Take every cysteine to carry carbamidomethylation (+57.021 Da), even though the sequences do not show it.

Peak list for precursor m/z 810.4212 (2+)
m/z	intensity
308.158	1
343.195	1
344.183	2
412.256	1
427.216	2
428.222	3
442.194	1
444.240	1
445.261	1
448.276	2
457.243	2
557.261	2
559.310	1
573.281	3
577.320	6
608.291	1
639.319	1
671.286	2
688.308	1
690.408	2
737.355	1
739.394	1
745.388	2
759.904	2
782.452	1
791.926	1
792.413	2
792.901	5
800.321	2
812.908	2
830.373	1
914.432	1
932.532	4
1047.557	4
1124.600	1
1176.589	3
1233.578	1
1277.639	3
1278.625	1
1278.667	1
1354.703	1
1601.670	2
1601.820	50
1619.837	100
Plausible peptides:
* QK[hydroxyisobutyryl]TEDELLETSLK - 0.90
Chemical formula: C69H118N16O28 | Calculated monoisotopic mass: 1618.8301 Da | Precursor error: -1.4 ppm | Backbone bonds with an ion: 8 of 12 | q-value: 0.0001 | Measured neutral mass: 1618.828 Da | Order not shown by the fragments: Q1-K2, E6-L7, T10-L12
Matched peaks: 448.28 [y4] | 577.32 [y5 +E] | 690.41 [y6 +L] | 932.53 [y8 +EL] | 1047.56 [y9 +D] | 1176.59 [y10 +E] | 1277.64 [y11 +T] | 639.32 [y11^2] | 343.20 [b2 +QK[hydroxyisobutyryl]] | 444.24 [b3 +T] | 573.28 [b4 +E] | 688.31 [b5 +D] | 737.36 [b12^2] | 559.31 [y5-H2O] | 427.22 [b3-NH3] | 671.29 [b5-NH3] | 800.32 [b6-NH3] | 1619.84 [p]

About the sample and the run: Organism of origin: Mus musculus. Sample conditions: material: kidney. The proteins had been digested by trypsin. The mass spectrometer was timsTOF Pro. Peaks come from MaxQuant's processed lists, in which most multiply charged fragments are given as 1+.